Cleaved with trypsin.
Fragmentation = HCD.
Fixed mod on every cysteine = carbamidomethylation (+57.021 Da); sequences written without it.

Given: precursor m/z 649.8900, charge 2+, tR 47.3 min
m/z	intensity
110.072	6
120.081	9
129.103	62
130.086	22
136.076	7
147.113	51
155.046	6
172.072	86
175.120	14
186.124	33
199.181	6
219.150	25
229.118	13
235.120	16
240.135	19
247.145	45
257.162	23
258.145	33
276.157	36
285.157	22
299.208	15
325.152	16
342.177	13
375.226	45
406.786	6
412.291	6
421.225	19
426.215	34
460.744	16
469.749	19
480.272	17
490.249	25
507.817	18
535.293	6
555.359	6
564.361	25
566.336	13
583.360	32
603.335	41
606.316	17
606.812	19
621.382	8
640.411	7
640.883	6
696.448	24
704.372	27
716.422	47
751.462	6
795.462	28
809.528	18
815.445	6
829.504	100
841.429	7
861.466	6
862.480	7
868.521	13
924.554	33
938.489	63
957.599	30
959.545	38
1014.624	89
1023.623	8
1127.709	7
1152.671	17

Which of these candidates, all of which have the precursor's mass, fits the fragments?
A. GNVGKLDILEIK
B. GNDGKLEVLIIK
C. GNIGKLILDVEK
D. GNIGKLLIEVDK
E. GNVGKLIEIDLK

Option C: GNIGKLILDVEK. Matched b and y ions: 6 for A, 6 for B, 22 for C, 18 for D and 8 for E.

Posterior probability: 99%
Fragment annotation: 129.103 (y1-H2O), 130.086 (y1-NH3), 147.113 (y1), 155.046 (b2-NH3), 172.072 (b2), 186.124 (int. GK), 229.118 (int. LD), 257.162 (a3), 258.145 (y2-H2O), 276.157 (y2), 285.157 (b3), 299.208 (int. IGK), 325.152 (b4-NH3), 342.177 (b4), 375.226 (y3), 412.291 (int. IGKL), 490.249 (y4), 507.817 (y9^2+), 555.359 (y10-H2O^2+), 564.361 (y10^2+), 566.336 (b6-NH3), 583.360 (b6), 603.335 (y5), 621.382 (y11^2+), 640.883 (prec-H2O^2+), 696.448 (b7), 716.422 (y6), 809.528 (b8), 829.504 (y7), 924.554 (b9), 957.599 (y8), 1014.624 (y9), 1023.623 (b10), 1127.709 (y10), 1152.671 (b11)